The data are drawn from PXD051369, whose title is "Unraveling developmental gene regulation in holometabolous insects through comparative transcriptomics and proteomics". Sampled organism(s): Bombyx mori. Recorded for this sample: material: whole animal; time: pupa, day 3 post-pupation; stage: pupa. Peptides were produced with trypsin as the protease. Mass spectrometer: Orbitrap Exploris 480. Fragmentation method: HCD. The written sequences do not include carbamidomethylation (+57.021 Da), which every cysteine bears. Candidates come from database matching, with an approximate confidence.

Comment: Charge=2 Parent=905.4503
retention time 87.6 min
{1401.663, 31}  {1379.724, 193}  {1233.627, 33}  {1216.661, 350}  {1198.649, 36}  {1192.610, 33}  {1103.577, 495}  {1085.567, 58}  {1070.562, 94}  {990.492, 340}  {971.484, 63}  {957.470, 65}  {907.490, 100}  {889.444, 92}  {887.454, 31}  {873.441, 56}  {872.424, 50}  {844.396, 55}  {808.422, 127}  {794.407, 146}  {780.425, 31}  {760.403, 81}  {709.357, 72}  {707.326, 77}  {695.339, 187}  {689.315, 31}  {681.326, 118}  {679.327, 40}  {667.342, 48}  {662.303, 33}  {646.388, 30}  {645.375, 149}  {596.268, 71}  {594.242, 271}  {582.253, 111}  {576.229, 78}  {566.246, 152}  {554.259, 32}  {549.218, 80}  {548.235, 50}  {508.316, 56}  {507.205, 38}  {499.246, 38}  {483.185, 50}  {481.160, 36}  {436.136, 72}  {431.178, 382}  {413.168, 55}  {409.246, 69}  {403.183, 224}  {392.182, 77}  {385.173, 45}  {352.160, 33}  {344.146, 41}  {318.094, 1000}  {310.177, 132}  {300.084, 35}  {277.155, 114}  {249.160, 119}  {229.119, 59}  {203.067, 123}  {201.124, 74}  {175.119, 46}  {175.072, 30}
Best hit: SDDLYILTEDHVVYK (confident, 99%)
Mods: none
Chemical formula: C82H124N18O28
Calculated monoisotopic mass: 1808.8832 Da
Precursor mass error: +1.5 ppm
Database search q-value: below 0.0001
Measured neutral mass: 1808.886 Da
Assigned peaks:
y(2): 310.177
y(3): 409.246
y(4): 508.316
y(5): 645.375
y(6): 760.403
y(7): 889.444
y(8): 990.492
y(9): 1103.577
y(10): 1216.661
y(11): 1379.724
b(2): 203.067
b(3): 318.094
b(4): 431.178
b(5): 594.242
b(6): 707.326
b(12): 1401.663
y(7)-NH3: 872.424
y(9)-H2O: 1085.567
y(10)-H2O: 1198.649
b(3)-H2O: 300.084
b(4)-H2O: 413.168
b(5)-H2O: 576.229
b(6)-H2O: 689.315
a(2): 175.072
a(4): 403.183
a(5): 566.246
a(6): 679.327
internal-DL-CO: 201.124
internal-DL: 229.119
internal-LY-CO: 249.160
internal-LY: 277.155
internal-DDL: 344.146
internal-DHV: 352.160
internal-DLY: 392.182
internal-TEDH: 483.185